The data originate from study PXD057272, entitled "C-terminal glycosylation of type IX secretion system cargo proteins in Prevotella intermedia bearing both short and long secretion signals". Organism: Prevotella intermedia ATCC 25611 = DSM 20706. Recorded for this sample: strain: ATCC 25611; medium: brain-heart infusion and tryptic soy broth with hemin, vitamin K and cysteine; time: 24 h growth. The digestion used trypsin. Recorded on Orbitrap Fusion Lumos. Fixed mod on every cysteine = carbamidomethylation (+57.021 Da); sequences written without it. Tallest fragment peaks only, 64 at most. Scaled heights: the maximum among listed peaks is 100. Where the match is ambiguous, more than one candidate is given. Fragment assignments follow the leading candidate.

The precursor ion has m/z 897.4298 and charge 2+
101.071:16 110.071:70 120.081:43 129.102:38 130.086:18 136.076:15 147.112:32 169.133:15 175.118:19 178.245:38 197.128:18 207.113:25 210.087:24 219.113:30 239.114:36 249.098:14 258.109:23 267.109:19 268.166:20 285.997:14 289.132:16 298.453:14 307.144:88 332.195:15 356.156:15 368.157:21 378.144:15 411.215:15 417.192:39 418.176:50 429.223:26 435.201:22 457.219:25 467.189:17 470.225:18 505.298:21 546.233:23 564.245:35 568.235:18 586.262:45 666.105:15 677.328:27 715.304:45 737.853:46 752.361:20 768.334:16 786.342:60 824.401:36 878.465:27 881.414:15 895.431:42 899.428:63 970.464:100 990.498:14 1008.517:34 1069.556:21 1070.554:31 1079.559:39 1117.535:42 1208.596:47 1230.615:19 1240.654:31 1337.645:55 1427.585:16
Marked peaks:
y1 +K 147.112
y2 +C 307.144
y3 +Q 435.201
y4 +E 564.245
y5 +L 677.328
y6 +F 824.401
y7 +A 895.431
y8 +L 1008.517
y9 +A 1079.559
y10 +E 1208.596
y11 +E 1337.645
y12++ +H 737.853
b2 +FA 219.113
b4 +TH 457.219
b5 +E 586.262
b6 +E 715.304
b7 +A 786.342
b8 +L 899.428
b9 +A 970.464
b10 +F 1117.535
b11 +L 1230.615
y1-H2O 129.102
y1-NH3 130.086
y2-H2O 289.132
y3-H2O 417.192
y3-NH3 418.176
y4-H2O 546.233
b7-H2O 768.334
b8-H2O 881.414
a4 429.223
internal-TH 239.114
internal-HE-H2O 249.098
internal-EQ 258.109
internal-HE 267.109
internal-LAF 332.195
internal-THE 368.157
internal-HEEA 467.189
immonium Q 101.071
immonium H 110.071
immonium F 120.081
Likeliest peptide: FATHEEALAFLEQCK
Match confidence: 99%
Modifications: only the fixed ones | Formula: C80H120N20O25S | Matched intensity: 75% | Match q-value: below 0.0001 | From protein: DNA topoisomerase 1 (topA, A0A2D3L6X6) | Location: 235-249 | Precursor neutral mass: 1792.845 Da | Order not shown by the fragments: F1-A2